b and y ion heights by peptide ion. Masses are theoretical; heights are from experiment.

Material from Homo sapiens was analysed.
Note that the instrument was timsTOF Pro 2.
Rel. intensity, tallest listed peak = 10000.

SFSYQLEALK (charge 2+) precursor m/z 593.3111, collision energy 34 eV
Peak: 260.197 / 2815 y_2+
Peak: 322.140 / 3232 b_3+
Peak: 331.234 / 3293 y_3+
Peak: 460.277 / 7544 y_4+
Peak: 573.361 / 10000 y_5+
Peak: 701.419 / 3713 y_6+
Peak: 864.483 / 5747 y_7+
Peak: 951.515 / 4370 y_8+
Peak: 1098.583 / 1917 y_9+

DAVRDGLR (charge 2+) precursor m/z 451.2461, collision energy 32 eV
Peak: 286.140 / 5083 b_3+
Peak: 345.224 / 10000 y_3+
Peak: 442.241 / 1564 b_4+
Peak: 460.251 / 3464 y_4+
Peak: 557.268 / 3630 b_5+
Peak: 614.289 / 3074 b_6+
Peak: 727.373 / 2346 b_7+

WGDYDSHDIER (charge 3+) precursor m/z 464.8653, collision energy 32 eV
Peak: 335.169 / 8984 y_5++
Peak: 378.685 / 5781 y_6++
Peak: 417.246 / 6250 y_3+
Peak: 436.199 / 4766 y_7++
Peak: 532.273 / 9141 y_4+
Peak: 575.244 / 3906 y_9++
Peak: 669.331 / 9141 y_5+
Peak: 756.363 / 10000 y_6+
Peak: 871.390 / 6250 y_7+
Peak: 1034.454 / 1562 y_8+

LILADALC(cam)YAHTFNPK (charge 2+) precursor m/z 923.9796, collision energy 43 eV
Peak: 227.175 / 4573 b_2+
Peak: 244.166 / 10000 y_2+
Peak: 340.259 / 1860 b_3+
Peak: 411.297 / 5425 b_4+
Peak: 505.277 / 7363 y_4+
Peak: 526.324 / 1628 b_5+
Peak: 597.361 / 4497 b_6+
Peak: 606.325 / 4573 y_5+
Peak: 710.445 / 5195 b_7+
Peak: 743.383 / 1860 y_6+
Peak: 814.421 / 4729 y_7+
Peak: 977.484 / 4341 y_8+
Peak: 1033.539 / 7676 b_9+
Peak: 1137.515 / 3799 y_9+
Peak: 1250.599 / 3799 y_10+
Peak: 1321.636 / 698 y_11+
Peak: 1489.751 / 3022 b_13+
Peak: 1507.700 / 775 y_13+

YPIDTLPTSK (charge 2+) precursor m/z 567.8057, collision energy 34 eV
Peak: 261.123 / 1466 b_2+
Peak: 432.245 / 10000 y_4+
Peak: 489.234 / 3821 b_4+
Peak: 545.329 / 4451 y_5+
Peak: 590.282 / 2566 b_5+
Peak: 646.377 / 3088 y_6+
Peak: 703.366 / 4556 b_6+
Peak: 761.404 / 6543 y_7+
Peak: 800.419 / 3926 b_7+
Peak: 874.488 / 4868 y_8+
Peak: 971.541 / 2408 y_9+

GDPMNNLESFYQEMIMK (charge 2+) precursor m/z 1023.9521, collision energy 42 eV
Peak: 278.153 / 5903 y_2+
Peak: 401.149 / 9517 b_4+
Peak: 515.192 / 10000 b_5+
Peak: 629.235 / 7109 b_6+
Peak: 651.320 / 2410 y_5+
Peak: 742.319 / 2529 b_7+
Peak: 779.379 / 6025 y_6+
Peak: 871.361 / 1445 b_8+
Peak: 942.442 / 5664 y_7+
Peak: 958.393 / 5181 b_9+
Peak: 1176.543 / 7109 y_9+
Peak: 1305.585 / 5303 y_10+
Peak: 1532.712 / 1326 y_12+

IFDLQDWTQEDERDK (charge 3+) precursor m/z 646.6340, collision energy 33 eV
Peak: 261.160 / 6294 b_2+
Peak: 376.187 / 10000 b_3+
Peak: 418.241 / 1777 y_3+
Peak: 460.209 / 2556 y_7++
Peak: 489.271 / 2444 b_4+
Peak: 510.733 / 2593 y_8++
Peak: 547.283 / 1333 y_4+
Peak: 603.773 / 2407 y_9++
Peak: 617.329 / 2260 b_5+
Peak: 661.286 / 2666 y_10++
Peak: 662.310 / 1666 y_5+
Peak: 725.316 / 2296 y_11++
Peak: 732.356 / 2037 b_6+
Peak: 781.858 / 4148 y_12++
Peak: 791.353 / 4851 y_6+
Peak: 839.371 / 8740 y_13++
Peak: 896.395 / 3223 b_14++
Peak: 912.905 / 5112 y_14++
Peak: 919.412 / 8926 y_7+
Peak: 1020.459 / 3333 y_8+
Peak: 1206.539 / 2629 y_9+
Peak: 1321.566 / 3296 y_10+
Peak: 1449.624 / 2925 y_11+
Peak: 1562.708 / 1000 y_12+

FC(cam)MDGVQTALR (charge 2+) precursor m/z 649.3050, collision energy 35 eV
Peak: 308.106 / 5361 b_2+
Peak: 439.147 / 4846 b_3+
Peak: 588.346 / 10000 y_5+
Peak: 687.415 / 2991 y_6+
Peak: 744.436 / 4434 y_7+
Peak: 859.463 / 3608 y_8+
Peak: 990.504 / 3093 y_9+
Peak: 1150.534 / 5054 y_10+